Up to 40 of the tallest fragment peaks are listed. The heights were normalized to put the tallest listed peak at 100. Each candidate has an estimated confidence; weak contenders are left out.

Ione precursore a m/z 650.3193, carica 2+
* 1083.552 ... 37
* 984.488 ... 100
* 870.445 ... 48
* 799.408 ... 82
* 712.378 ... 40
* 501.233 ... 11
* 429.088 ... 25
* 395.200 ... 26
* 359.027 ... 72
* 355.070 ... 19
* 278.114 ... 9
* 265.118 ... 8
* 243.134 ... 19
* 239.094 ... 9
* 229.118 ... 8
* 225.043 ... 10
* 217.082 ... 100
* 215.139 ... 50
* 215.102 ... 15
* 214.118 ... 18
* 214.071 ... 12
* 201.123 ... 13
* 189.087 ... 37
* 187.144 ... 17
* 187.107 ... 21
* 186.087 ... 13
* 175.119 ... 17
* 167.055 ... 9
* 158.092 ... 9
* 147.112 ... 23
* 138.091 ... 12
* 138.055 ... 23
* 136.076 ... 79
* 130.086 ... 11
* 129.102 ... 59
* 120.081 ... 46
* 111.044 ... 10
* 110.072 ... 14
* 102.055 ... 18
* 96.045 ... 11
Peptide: SEVNASGFLGYR
Assignment confidence: 99%
Mods: none; Molecular formula: C57H86N16O19; Taxon: Flavobacterium johnsoniae; Order taken from the database: S1-E2, G7-L9, G10-Y11
Interpreted peaks:
102.055 Imm-E
120.081 Imm-F
136.076 Imm-Y
158.092 y1-NH3
175.119 y1
186.087 internal NA
189.087 a2
201.123 internal EV-CO
214.118 internal VN
217.082 b2
229.118 internal EV
395.200 y3
501.233 b5
712.378 y6
799.408 y7
870.445 y8
984.488 y9
1083.552 y10

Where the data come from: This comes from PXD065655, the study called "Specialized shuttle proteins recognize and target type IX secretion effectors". Sample: Flavobacterium johnsoniae. Conditions of this sample: strain: CJ1827 (streptomycin-resistant derivative of ATCC 17061); material: cell lysate; medium: Casitone Yeast Extract (CYE); extract: anti-GFP co-immunoprecipitation after DSSO cross-linking. The protein sample was treated with trypsin for digestion. Mass spectrometer: Q Exactive Plus. The software merged each recognised isotope cluster into one peak at charge 1.